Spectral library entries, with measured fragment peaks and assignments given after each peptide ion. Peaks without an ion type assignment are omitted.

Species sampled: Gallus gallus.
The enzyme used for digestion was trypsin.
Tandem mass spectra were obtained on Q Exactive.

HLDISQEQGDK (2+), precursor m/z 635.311
110.072	999	imm(H)
130.084	162	y1-17
147.112	340	y1
223.155	541	a2
251.150	484	b2
262.139	152	y2
319.162	116	y3
366.177	139	b3
447.221	116	y4
479.265	114	b4
791.353	177	y7
904.438	111	y8
1019.464	464	y9
1132.548	210	y10
Confidence in the match: high

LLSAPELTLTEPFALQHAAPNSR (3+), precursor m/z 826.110
110.072	884	imm(H)
120.081	206	imm(F)
296.197	371	b3-18
314.208	285	b3
340.187	301	internal PEL
473.247	370	y4
544.283	289	y5
615.321	276	y6
654.844	647	y12^2+
752.379	316	y7
769.888	373	y14^2+
876.953	352	y16^2+
880.441	233	y8
933.501	314	y17^2+
1046.547	588	y19^2+
1308.682	999	y12
1437.721	256	y13
1538.777	309	y14
Confidence in the match: very high

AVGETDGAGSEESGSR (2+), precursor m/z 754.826
143.118	679	a2
159.076	73	internal GE-28
171.113	418	b2
175.119	128	y1
187.071	311	internal GE
217.082	70	internal TD
228.135	217	b3
274.102	56	internal TDG
286.139	47	internal VGE
288.120	136	internal GET
319.174	71	y3
329.182	138	a4
357.177	99	b4
403.148	82	internal GETD
406.205	237	y4
535.245	177	y5
660.769	149	y14-18^2+
664.290	168	y6
745.821	81	precursor-18^2+
808.346	999	y8
879.382	308	y9
936.398	932	y10
1051.427	648	y11
1152.475	891	y12
1338.538	641	y14
Confidence in the match: very high

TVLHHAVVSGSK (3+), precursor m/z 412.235
110.072	485	imm(H)
129.101	664	y1-18
147.111	193	y1
173.128	999	a2
378.199	157	y4
392.719	174	y8^2+
461.247	440	y9^2+
477.265	131	y5
517.790	107	y10^2+
784.431	293	y8
Confidence in the match: very high

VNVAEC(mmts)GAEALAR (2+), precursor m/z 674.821
102.055	25	imm(E)
143.118	54	internal VA-28
171.113	81	internal VA
175.119	153	y1
186.124	185	a2
214.119	999	b2
246.156	44	y2
300.155	38	internal VAE
313.185	267	b3
359.236	31	y3
384.225	34	b4
414.196	37	internal NVAE
430.277	116	y4
559.320	65	y5
630.357	50	y6
687.377	281	y7
836.375	432	y8
947.410	67	y9-18
965.417	491	y9
1036.455	734	y10
1135.524	244	y11
1249.563	34	y12
Confidence in the match: very high